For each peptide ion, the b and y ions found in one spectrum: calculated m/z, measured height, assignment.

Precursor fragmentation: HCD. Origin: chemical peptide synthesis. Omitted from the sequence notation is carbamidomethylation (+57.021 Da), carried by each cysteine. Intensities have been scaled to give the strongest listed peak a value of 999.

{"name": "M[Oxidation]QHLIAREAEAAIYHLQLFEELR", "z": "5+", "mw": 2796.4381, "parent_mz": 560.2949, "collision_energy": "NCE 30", "peak_list": [[175.119,173,"y(1)"],[276.101,24,"b(2)"],[288.203,423,"y(2)"],[347.182,25,"y(5)²⁺"],[413.160,76,"b(3)"],[417.246,440,"y(3)"],[498.258,20,"b(8)²⁺"],[526.244,24,"b(4)"],[533.777,55,"b(9)²⁺"],[546.288,999,"y(4)"],[584.295,322,"b(15)³⁺"],[592.825,92,"y(9)²⁺"],[598.298,248,"b(10)²⁺"],[621.989,137,"b(16)³⁺"],[633.817,342,"b(11)²⁺"],[639.328,19,"b(5)"],[664.676,707,"b(17)³⁺"],[669.335,332,"b(12)²⁺"],[674.356,144,"y(10)²⁺"],[693.357,468,"y(5)"],[696.701,25,"y(17)³⁺"],[702.370,153,"b(18)³⁺"],[720.380,110,"y(18)³⁺"],[725.877,183,"b(13)²⁺"],[730.898,78,"y(11)²⁺"],[758.074,82,"y(19)³⁺"],[766.417,84,"y(12)²⁺"],[795.769,18,"y(20)³⁺"],[801.936,46,"y(13)²⁺"],[806.441,168,"y(6)"],[807.409,149,"b(14)²⁺"],[875.938,46,"b(15)²⁺"],[934.499,161,"y(7)"],[1047.583,125,"y(8)"]]}

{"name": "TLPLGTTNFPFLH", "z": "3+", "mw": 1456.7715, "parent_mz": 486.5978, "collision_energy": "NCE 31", "peak_list": [[156.077,999,"y(1)"],[215.139,535,"b(2)"],[257.145,214,"y(4)²⁺"],[269.161,271,"y(2)"],[416.229,134,"y(3)"],[513.282,702,"y(4)"],[660.350,101,"y(5)"],[774.393,81,"y(6)"]]}

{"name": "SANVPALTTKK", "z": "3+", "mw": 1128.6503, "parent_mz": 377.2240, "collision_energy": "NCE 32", "peak_list": [[147.113,213,"y(1)"],[159.076,541,"b(2)"],[239.155,30,"y(4)²⁺"],[273.119,390,"b(3)"],[275.208,215,"y(2)"],[295.697,23,"y(5)²⁺"],[372.188,237,"b(4)"],[376.255,249,"y(3)"],[379.742,613,"y(7)²⁺"],[429.276,17,"y(8)²⁺"],[469.241,81,"b(5)"],[477.303,540,"y(4)"],[540.278,48,"b(6)"],[590.387,391,"y(5)"],[661.424,410,"y(6)"],[758.477,999,"y(7)"],[857.545,22,"y(8)"]]}

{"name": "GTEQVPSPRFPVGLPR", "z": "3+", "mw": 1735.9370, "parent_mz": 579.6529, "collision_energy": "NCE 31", "peak_list": [[159.076,24,"b(2)"],[175.119,4,"y(1)"],[272.172,7,"y(2)"],[288.119,9,"b(3)"],[416.178,25,"b(4)"],[442.277,4,"y(4)"],[515.246,20,"b(5)"],[519.814,25,"y(9)²⁺"],[563.330,28,"y(10)²⁺"],[611.856,999,"y(11)²⁺"],[638.398,17,"y(6)"],[661.391,175,"y(12)²⁺"],[725.420,142,"y(13)²⁺"],[781.920,12,"b(15)²⁺"],[785.467,9,"y(7)"],[789.941,102,"y(14)²⁺"]]}

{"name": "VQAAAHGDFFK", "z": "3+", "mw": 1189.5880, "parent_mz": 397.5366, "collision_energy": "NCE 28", "peak_list": [[147.113,170,"y(1)"],[228.134,14,"b(2)"],[294.181,79,"y(2)"],[370.208,12,"b(4)"],[375.680,197,"b(8)²⁺"],[375.682,197,"y(6)²⁺"],[411.201,122,"y(7)²⁺"],[441.246,111,"b(5)"],[441.250,111,"y(3)"],[446.719,245,"y(8)²⁺"],[482.238,413,"y(9)²⁺"],[546.267,999,"y(10)²⁺"],[556.277,27,"y(4)"],[613.298,220,"y(5)"],[750.353,300,"b(8)"],[750.357,300,"y(6)"],[821.394,236,"y(7)"],[892.431,134,"y(8)"],[963.468,83,"y(9)"]]}